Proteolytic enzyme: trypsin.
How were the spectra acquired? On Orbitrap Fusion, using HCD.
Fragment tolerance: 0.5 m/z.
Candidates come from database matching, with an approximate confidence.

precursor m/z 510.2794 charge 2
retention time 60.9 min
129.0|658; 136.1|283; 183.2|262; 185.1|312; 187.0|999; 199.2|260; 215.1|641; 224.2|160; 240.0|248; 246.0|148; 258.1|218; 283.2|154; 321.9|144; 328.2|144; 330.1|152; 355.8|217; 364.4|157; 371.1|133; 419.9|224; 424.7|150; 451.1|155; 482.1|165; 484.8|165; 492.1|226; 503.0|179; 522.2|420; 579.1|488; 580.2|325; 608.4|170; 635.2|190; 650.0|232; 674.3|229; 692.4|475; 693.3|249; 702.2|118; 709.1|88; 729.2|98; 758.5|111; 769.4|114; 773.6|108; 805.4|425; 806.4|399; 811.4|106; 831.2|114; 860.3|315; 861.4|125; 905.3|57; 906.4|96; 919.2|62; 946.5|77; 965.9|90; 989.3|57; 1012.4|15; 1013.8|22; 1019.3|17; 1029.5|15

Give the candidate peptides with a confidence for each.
{"DVLLEQFR": "90%"}

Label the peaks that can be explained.
  579.1 y4
  692.4 y5
  805.4 y6
  215.1 b2
  328.2 b3
  674.3 y5-H2O
  187.0 a2
  693.3 y5 isotope

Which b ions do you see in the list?
b2 and b3.

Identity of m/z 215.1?
Peak at m/z 215.1, assigned b2: the first 2 residues (DV), charge 1+.

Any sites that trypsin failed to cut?
None.